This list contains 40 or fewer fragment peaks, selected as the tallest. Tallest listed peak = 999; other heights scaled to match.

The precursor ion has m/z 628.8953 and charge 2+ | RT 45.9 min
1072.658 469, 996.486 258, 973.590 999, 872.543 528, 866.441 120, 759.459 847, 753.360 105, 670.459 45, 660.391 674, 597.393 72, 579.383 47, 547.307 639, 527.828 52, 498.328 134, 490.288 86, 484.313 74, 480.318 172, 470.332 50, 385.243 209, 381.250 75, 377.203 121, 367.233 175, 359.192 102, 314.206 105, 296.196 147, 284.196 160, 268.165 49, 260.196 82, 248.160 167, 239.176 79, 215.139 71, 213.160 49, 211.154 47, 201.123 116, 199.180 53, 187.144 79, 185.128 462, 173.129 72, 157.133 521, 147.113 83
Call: ALVTLVLGLETK
Conf.: 99%
Modifications: none; Error: +0.7 ppm; Measured neutral mass: 1255.776 Da; Order not fixed by the main ion series: A1-L2
Matched peaks: 147.11 is y1, 248.16 is y2, 377.20 is y3, 490.29 is y4, 547.31 is y5, 660.39 is y6, 759.46 is y7, 872.54 is y8, 973.59 is y9, 1072.66 is y10, 185.13 is b2, 284.20 is b3, 385.24 is b4, 498.33 is b5, 597.39 is b6, 359.19 is y3-H2O, 527.83 is y10-H2O 2+, 367.23 is b4-H2O, 480.32 is b5-H2O, 579.38 is b6-H2O, 157.13 is a2, 470.33 is a5, 173.13 is int. VT-CO, 187.14 is int. TL-CO, 201.12 is int. VT, 213.16 is int. LV, 215.14 is int. TL, 296.20 is int. LVT-H2O, 314.21 is int. LVT

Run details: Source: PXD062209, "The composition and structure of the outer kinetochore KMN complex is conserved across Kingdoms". The biological source of the sample is Arabidopsis thaliana. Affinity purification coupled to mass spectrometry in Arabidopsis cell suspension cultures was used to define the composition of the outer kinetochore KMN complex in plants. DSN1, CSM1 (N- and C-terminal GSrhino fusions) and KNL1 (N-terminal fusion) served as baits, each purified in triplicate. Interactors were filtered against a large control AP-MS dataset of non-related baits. Recorded for this sample: material: cell suspension culture; extract: GSrhino affinity purification, on-bead digest. For digestion, trypsin was used. The mass spectrometer was Q Exactive.